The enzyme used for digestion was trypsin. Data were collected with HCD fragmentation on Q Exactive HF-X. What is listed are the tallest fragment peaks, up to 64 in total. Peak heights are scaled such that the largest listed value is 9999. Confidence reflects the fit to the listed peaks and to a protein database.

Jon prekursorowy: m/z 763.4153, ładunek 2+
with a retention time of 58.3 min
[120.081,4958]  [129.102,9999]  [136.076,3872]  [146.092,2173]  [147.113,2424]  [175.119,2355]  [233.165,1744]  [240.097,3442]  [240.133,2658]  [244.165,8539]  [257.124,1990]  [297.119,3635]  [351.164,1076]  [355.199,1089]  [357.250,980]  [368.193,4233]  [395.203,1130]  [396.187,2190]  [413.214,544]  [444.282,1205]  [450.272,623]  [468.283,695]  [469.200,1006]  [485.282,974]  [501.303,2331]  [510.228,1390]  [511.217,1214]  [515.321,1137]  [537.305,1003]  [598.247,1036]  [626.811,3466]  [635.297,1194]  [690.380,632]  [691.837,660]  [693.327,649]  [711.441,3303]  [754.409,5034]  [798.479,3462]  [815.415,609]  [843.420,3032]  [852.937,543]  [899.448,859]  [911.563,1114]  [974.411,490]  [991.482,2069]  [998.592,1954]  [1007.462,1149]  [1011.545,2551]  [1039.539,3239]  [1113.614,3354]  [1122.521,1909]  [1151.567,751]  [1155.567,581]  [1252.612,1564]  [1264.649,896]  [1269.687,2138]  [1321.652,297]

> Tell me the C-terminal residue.
Lysine, written K.

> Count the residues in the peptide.
Its length is 15 residues.

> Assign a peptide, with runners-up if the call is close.
QQGVDSLSPVASLPK
Estimated confidence: 99%
Also possible: none in contention

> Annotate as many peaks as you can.
129.102 [y(1)-H2O+]; 147.113 [y(1)+]; 240.097 [b(2)-NH3+]; 244.165 [y(2)+]; 257.124 [b(2)+]; 297.119 [b(3)-NH3+]; 355.199 [int SPVA]; 357.250 [y(3)+]; 395.203 [b(4)-H2O+]; 396.187 [b(4)-NH3+]; 413.214 [b(4)+]; 444.282 [y(4)+]; 468.283 [int PVASL]; 510.228 [b(5)-H2O+]; 511.217 [b(5)-NH3+]; 515.321 [y(5)+]; 598.247 [b(6)-NH3+]; 690.380 [y(14)-H2O++]; 711.441 [y(7)+]; 754.409 [p-H2O++]; 798.479 [y(8)+]; 911.563 [y(9)+]; 998.592 [y(10)+]; 1113.614 [y(11)+]; 1151.567 [b(12)-H2O+]; 1264.649 [b(13)-H2O+]
Likely also present: RESEVELPVPGAGADGPEPGLSK (3+, m/z 764.39): 501.303 [y(5)+]; 843.420 [b(7)+]; 899.448 [y(9)+]; 1039.539 [b(9)+]; 1155.567 [y(13)+]; 1252.612 [y(14)+]